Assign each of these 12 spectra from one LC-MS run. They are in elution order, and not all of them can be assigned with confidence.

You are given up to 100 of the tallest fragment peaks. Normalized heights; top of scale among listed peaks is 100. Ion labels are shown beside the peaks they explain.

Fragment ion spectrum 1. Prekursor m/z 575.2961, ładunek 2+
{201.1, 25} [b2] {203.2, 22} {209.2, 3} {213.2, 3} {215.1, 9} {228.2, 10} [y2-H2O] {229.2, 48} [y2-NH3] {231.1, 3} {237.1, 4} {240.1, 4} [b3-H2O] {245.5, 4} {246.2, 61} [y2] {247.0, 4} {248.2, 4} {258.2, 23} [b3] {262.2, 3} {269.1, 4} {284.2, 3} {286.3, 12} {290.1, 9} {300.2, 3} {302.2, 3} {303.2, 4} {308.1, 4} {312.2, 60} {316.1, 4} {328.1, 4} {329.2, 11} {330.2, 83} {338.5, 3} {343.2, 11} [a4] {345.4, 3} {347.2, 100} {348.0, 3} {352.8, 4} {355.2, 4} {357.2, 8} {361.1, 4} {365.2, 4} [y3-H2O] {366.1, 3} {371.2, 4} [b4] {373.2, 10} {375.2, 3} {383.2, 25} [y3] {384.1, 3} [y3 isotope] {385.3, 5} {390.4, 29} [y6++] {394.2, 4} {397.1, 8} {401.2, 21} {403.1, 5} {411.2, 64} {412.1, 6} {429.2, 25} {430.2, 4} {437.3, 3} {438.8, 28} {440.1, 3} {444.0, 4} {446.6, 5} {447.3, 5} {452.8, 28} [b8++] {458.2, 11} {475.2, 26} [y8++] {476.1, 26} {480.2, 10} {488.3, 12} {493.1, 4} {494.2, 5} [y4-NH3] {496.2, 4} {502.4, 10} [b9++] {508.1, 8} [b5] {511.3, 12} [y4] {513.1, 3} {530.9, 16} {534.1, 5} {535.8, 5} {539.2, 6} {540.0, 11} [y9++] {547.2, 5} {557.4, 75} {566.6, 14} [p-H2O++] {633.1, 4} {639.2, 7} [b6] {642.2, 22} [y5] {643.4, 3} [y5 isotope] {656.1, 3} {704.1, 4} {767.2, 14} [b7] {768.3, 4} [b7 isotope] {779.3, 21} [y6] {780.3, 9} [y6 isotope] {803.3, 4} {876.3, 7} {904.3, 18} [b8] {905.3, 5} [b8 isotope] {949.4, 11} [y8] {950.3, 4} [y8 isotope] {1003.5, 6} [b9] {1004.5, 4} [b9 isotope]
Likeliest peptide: AEGLHMQHVK
Conf.: high
Chemical formula: C49H80N16O14S | Bonds covered: 9 of 9 | Protein: 5-oxoprolinase subunit A (pxpA, P42963)

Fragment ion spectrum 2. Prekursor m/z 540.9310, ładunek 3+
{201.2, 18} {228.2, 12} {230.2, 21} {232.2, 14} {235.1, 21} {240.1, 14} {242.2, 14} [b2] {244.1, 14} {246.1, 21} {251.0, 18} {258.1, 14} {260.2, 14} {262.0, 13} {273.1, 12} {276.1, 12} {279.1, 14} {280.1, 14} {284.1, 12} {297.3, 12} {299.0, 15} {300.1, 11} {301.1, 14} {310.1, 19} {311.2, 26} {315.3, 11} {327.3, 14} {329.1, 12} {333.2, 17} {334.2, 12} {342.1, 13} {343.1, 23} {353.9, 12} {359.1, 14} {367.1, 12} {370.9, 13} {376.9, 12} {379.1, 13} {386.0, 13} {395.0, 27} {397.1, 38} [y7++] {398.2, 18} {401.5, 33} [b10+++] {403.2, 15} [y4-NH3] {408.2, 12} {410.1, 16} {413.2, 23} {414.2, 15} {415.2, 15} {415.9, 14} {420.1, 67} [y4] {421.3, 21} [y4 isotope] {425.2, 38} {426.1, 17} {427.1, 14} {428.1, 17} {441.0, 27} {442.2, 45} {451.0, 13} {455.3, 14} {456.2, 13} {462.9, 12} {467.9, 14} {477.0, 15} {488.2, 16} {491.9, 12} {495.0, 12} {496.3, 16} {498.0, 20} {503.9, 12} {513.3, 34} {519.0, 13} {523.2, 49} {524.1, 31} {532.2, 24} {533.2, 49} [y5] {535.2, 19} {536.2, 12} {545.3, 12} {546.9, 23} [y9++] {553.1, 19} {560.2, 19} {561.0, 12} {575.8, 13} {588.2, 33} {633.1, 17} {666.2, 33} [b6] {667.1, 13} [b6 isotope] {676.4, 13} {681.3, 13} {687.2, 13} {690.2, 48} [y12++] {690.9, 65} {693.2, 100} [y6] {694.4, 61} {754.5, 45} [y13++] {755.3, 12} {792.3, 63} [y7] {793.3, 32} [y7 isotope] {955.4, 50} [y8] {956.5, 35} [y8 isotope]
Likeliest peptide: LKDDGHYVC[+57.0215]ISTGR
Conf.: high
Chemical formula: C68H109N21O23S | Bonds covered: 8 of 13 | Protein: 5-amino-6-(5-phospho-D-ribitylamino)uracil phosphatase YitU (yitU, P70947)

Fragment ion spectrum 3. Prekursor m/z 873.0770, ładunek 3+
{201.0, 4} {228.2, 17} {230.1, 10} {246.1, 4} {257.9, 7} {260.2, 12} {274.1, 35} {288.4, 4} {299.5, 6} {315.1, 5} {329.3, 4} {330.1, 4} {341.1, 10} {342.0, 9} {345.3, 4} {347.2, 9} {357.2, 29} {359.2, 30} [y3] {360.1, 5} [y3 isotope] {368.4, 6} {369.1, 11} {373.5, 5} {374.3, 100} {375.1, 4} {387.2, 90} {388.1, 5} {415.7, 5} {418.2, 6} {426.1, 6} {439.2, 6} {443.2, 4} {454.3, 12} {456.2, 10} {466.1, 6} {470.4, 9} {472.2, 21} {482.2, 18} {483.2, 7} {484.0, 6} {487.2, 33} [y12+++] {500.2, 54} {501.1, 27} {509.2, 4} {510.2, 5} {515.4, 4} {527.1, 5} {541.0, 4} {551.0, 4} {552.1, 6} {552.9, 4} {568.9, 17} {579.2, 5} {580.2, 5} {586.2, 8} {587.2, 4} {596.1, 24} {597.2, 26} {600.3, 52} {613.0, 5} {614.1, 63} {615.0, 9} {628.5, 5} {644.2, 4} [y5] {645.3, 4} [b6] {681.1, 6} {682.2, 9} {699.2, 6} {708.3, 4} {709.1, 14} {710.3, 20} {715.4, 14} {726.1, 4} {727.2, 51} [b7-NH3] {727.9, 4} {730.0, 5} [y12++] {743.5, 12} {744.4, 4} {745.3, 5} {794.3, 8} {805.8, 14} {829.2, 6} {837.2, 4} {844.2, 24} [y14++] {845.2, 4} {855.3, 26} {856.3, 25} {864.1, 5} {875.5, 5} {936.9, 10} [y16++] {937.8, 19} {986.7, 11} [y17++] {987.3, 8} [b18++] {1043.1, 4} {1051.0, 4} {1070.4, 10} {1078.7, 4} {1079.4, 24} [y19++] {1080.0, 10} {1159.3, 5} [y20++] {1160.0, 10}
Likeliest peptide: DSPC[+57.0215]GQVADVEITAHYNDREAIR picked at isotope +1
Conf.: fairly high
Chemical formula: C108H170N34O40S | Bonds covered: 8 of 22 | Protein: N5-carboxyaminoimidazole ribonucleotide synthase (purK, P12045)

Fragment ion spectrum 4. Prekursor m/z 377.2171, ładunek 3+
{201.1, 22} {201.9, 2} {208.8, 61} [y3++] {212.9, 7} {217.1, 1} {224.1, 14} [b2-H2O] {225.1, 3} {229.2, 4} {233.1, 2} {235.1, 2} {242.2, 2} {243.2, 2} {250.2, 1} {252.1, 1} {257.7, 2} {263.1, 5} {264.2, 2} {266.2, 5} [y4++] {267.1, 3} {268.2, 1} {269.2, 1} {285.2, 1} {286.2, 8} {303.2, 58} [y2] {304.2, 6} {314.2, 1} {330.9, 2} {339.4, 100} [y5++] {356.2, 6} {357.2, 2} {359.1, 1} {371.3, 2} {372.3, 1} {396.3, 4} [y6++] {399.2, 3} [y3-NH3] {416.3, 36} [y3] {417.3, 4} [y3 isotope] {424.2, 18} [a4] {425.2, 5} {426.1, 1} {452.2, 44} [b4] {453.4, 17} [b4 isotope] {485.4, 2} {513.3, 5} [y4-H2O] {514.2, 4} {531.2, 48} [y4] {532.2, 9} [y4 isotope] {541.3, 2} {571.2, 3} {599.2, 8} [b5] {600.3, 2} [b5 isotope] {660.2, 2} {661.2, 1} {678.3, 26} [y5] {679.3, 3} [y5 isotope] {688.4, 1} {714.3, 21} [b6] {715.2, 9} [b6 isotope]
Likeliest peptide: QID[-18.0106]IFDIKR
Conf.: fairly high
Chemical formula: C52H84N14O14 | Bonds covered: 5 of 8 | Protein: Immunity protein YqcF (yqcF, P45941)

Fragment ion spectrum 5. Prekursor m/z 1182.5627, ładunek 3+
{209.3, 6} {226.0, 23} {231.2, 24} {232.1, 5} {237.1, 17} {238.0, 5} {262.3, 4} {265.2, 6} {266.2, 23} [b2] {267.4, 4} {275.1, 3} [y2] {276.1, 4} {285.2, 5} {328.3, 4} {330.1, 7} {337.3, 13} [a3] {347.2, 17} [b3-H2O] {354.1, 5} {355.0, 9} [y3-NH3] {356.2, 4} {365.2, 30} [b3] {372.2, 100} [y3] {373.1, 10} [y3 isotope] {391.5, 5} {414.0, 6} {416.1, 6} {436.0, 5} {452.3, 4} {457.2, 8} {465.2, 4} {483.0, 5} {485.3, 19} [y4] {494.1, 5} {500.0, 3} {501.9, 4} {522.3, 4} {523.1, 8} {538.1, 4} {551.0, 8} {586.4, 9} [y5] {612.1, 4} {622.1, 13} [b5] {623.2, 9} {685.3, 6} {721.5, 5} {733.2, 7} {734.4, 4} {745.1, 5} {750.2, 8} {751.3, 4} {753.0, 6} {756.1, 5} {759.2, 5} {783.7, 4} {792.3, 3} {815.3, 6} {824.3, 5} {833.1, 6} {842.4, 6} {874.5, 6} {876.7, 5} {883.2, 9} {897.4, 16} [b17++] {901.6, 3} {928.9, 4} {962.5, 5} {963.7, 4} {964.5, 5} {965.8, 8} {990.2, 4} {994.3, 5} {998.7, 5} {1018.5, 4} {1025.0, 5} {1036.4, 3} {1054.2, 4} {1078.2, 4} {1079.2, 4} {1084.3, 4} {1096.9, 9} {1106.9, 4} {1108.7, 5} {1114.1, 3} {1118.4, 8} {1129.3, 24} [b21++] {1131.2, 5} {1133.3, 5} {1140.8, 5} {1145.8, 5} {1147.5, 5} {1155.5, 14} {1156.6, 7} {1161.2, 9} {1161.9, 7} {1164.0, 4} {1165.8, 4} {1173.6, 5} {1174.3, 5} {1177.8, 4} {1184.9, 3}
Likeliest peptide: KHVWAGAGSVNESGHEFMANM[+15.9949]PTEEVFTLPQK picked at isotope +1
Conf.: medium
Other candidates: KHVWAGAGSVNESGHEFM[+15.9949]ANMPTEEVFTLPQK picked at isotope +1 (very low); KHVWAGAGSVNESGHEFMAN[+0.9840]M[+15.9949]PTEEVFTLPQK (very low)
Protein: Aminopeptidase AmpS (ampS, P39762)

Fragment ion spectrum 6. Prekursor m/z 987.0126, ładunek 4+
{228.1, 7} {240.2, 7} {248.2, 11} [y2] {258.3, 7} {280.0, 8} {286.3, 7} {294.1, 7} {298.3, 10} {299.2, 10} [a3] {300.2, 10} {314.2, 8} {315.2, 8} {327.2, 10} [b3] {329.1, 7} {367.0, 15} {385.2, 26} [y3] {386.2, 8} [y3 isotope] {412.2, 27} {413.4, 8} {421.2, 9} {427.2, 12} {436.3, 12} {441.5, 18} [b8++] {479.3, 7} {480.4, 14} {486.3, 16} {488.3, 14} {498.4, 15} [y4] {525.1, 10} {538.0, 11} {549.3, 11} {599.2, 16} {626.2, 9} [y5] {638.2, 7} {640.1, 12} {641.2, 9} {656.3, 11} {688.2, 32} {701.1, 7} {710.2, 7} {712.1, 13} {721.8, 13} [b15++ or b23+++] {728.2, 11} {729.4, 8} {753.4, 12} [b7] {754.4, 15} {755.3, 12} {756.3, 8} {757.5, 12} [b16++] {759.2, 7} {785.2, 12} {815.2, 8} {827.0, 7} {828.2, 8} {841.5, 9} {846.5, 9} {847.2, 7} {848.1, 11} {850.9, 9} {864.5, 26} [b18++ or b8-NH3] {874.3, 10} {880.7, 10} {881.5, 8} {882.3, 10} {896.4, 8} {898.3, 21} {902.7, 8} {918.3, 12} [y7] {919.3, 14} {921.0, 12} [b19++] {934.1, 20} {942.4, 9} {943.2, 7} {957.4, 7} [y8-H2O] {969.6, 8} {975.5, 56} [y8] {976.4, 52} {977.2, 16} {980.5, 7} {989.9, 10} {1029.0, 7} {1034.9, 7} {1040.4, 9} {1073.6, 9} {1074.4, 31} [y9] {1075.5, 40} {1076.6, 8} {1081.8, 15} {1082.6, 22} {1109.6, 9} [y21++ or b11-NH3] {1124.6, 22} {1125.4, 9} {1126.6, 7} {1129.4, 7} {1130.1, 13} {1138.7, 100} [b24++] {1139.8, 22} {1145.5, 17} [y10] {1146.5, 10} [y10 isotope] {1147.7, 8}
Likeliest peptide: IGRPSELQTSGGGSDAN[+0.9840]VIAGHGIPTVNLAVGYEQIHTK
Conf.: medium
Other candidates: IGRPSELQTSGGGSDANVIAGHGIPTVNLAVGYEQIHTK picked at isotope +1 (very low); IGRPSELQTSGGGSDANVIAGHGIPTVN[+0.9840]LAVGYEQIHTK (very low)
Protein: Uncharacterized protein YqjE (yqjE, P54542)

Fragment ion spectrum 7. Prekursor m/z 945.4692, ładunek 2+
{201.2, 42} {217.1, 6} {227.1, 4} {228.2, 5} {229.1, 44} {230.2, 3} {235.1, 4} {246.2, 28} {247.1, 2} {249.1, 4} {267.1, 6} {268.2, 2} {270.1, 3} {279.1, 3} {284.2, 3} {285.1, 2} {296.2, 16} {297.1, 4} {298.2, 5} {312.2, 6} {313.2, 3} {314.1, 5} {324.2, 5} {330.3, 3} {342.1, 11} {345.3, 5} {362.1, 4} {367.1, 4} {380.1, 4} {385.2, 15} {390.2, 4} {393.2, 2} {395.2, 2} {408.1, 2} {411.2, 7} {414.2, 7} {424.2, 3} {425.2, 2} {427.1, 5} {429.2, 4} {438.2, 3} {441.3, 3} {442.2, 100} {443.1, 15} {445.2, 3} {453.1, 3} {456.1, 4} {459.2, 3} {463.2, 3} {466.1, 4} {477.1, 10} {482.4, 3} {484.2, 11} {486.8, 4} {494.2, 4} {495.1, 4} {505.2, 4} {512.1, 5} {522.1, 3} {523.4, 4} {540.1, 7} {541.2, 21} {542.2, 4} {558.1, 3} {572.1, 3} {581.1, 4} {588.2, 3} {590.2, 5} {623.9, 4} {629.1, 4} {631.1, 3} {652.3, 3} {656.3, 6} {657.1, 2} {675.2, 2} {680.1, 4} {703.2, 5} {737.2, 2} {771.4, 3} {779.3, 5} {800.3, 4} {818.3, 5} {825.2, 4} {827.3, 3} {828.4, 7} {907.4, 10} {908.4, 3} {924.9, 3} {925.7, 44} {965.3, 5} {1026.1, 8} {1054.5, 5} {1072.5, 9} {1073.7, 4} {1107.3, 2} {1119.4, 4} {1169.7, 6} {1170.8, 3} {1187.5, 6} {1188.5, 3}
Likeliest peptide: no confident match

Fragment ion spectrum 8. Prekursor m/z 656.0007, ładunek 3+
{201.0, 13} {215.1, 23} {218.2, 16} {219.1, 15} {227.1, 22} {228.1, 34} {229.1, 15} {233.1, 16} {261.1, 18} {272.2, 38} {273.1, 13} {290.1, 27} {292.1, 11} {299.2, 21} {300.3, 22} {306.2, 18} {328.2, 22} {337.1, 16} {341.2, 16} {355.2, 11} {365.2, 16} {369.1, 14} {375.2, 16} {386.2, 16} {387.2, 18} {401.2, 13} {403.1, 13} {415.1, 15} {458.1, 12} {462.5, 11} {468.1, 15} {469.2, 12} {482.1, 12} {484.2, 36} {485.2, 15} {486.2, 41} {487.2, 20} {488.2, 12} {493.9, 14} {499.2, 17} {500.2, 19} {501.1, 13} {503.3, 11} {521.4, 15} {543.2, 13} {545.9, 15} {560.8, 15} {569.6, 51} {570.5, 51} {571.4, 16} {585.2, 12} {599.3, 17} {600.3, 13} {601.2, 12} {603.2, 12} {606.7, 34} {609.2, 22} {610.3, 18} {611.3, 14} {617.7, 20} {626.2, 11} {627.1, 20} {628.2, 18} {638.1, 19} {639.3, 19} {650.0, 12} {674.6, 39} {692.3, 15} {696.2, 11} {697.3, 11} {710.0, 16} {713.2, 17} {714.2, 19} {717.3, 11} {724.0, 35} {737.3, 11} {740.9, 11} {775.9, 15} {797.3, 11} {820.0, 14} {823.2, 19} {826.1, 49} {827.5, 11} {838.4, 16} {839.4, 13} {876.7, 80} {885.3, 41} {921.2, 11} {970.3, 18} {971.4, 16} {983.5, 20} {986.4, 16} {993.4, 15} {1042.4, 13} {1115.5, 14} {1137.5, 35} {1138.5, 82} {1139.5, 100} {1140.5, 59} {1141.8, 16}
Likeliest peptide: none found

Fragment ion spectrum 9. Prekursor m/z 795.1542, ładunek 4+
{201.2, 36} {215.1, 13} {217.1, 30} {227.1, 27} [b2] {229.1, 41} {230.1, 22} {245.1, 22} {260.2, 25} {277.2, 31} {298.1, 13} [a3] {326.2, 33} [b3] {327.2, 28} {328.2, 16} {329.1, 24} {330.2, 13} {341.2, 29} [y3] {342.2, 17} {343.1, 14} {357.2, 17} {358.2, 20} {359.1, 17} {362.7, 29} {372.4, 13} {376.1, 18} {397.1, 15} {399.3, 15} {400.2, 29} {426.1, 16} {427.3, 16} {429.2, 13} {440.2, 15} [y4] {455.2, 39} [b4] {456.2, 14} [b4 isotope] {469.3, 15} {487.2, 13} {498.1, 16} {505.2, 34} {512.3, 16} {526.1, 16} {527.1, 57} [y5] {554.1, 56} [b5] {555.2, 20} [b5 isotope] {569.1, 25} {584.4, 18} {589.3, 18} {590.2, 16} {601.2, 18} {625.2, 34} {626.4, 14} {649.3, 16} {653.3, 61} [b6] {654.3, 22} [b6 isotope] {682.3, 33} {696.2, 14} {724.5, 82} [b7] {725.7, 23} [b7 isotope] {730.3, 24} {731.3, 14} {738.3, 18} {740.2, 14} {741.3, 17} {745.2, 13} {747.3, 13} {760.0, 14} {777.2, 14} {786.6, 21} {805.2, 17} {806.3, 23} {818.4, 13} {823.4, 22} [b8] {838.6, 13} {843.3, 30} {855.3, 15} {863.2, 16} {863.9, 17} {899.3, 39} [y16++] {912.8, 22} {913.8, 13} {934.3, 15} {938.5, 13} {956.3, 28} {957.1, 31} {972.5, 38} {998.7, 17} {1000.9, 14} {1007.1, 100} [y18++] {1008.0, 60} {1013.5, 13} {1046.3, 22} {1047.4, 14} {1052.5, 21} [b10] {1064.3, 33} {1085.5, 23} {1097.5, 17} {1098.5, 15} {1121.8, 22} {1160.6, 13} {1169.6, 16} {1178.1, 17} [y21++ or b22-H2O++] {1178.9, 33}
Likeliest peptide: PEVEVVAVNDLTDANMLAHLLQYDSVHGK
Conf.: high
Chemical formula: C139H221N37O46S | Bonds covered: 13 of 28 | Protein: Glyceraldehyde-3-phosphate dehydrogenase 1 (gapA, P09124)

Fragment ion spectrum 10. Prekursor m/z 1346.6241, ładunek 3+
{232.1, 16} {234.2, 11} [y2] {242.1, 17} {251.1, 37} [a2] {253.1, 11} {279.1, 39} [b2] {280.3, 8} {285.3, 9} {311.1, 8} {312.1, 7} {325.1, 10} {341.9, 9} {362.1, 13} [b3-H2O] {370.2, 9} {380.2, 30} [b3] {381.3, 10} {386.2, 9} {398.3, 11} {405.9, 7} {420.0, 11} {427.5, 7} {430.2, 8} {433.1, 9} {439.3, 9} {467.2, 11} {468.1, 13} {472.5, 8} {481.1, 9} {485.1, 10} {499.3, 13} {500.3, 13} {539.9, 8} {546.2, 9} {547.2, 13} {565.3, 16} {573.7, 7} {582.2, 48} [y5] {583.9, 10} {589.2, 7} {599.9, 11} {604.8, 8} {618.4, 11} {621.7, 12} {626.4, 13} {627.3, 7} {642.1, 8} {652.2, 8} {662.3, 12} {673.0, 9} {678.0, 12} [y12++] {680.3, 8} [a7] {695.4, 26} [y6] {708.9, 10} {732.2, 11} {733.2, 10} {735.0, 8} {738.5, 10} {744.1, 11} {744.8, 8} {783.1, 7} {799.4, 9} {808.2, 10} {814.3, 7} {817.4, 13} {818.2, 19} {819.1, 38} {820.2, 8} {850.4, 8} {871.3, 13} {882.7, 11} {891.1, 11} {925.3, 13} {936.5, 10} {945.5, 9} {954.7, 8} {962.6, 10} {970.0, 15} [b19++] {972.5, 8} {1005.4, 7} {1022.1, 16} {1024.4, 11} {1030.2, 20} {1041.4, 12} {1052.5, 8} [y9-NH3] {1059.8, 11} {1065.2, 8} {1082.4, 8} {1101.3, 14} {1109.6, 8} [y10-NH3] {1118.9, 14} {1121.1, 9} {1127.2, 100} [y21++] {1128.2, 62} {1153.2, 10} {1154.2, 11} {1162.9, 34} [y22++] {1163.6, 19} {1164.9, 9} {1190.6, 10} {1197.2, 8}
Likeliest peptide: MFTPGSSSTYGMGFYVAPGSYSNHGVMPGFNILNSFSK picked at isotope +1
Conf.: fairly high
Chemical formula: C183H262N44O54S3 | Bonds covered: 9 of 37 | Protein: Putative penicillin-binding protein PbpX (pbpX, O31773)

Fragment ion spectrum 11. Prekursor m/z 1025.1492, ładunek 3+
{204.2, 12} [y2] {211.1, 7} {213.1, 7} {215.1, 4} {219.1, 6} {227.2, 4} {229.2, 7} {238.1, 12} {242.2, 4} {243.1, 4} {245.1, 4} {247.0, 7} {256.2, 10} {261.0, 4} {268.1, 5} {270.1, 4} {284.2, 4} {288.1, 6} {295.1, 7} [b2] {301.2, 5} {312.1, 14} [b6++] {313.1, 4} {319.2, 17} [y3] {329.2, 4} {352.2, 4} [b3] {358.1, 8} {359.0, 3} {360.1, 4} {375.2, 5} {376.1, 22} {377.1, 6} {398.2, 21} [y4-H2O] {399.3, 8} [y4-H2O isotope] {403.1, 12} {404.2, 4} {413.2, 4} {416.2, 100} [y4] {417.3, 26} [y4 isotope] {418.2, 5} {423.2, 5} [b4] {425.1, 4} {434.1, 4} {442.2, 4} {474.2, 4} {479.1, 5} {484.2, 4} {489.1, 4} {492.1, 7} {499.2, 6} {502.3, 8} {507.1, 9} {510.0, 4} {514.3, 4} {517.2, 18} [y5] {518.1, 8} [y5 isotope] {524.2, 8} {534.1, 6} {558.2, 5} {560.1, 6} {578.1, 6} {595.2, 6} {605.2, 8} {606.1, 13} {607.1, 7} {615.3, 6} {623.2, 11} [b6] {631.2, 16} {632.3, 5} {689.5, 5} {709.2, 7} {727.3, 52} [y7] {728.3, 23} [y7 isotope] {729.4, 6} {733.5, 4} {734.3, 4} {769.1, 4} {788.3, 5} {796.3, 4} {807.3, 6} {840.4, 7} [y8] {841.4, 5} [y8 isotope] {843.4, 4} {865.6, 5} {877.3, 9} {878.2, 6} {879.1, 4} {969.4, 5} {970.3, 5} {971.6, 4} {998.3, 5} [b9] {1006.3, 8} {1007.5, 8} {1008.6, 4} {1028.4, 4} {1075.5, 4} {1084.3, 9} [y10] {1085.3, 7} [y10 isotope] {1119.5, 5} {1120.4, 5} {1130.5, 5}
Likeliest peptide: YMGASLPDYMVPSAFVEMDELPLTPN[+0.9840]GK
Conf.: medium

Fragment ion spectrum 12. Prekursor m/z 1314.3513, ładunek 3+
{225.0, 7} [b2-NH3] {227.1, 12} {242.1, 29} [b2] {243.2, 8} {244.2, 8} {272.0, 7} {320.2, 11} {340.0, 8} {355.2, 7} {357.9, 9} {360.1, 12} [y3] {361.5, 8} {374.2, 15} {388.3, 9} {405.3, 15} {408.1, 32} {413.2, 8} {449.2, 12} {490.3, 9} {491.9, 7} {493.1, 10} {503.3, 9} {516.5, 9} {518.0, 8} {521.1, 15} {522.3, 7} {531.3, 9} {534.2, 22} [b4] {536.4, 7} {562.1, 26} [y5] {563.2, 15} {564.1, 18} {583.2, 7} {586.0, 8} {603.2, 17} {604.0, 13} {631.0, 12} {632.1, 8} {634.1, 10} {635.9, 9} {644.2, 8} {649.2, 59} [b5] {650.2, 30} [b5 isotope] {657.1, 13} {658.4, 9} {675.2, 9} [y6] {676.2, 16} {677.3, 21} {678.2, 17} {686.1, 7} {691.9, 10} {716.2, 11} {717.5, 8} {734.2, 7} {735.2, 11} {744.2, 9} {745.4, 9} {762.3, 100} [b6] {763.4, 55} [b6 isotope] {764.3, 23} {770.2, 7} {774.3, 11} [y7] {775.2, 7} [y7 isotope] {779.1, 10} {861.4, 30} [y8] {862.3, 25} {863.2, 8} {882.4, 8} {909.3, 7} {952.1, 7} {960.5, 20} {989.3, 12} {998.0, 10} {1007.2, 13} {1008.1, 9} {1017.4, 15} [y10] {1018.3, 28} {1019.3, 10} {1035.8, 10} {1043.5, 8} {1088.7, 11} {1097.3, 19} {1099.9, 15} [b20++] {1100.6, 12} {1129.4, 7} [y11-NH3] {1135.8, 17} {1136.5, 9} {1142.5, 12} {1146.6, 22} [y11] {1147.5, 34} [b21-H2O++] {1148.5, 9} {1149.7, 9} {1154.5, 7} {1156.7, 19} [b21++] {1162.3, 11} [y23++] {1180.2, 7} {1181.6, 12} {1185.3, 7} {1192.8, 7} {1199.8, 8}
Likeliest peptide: LKYEDIPEFPVSTVEGHAGQ[+0.9840]LVLGTLEGVSVIAMQGR
Conf.: fairly high
Chemical formula: C176H282N44O56S | Bonds covered: 14 of 36 | Protein: Purine nucleoside phosphorylase 1 (punA, P46354)

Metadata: The sample is from Bacillus subtilis subsp. subtilis NCIB 3610 = ATCC 6051 = DSM 10. The sample: strain: NCIB 3610; material: pellicle biofilm cells; time: 28 h. The protease used was trypsin. Fragmented using HCD. Fragment tolerance: 0.5 m/z.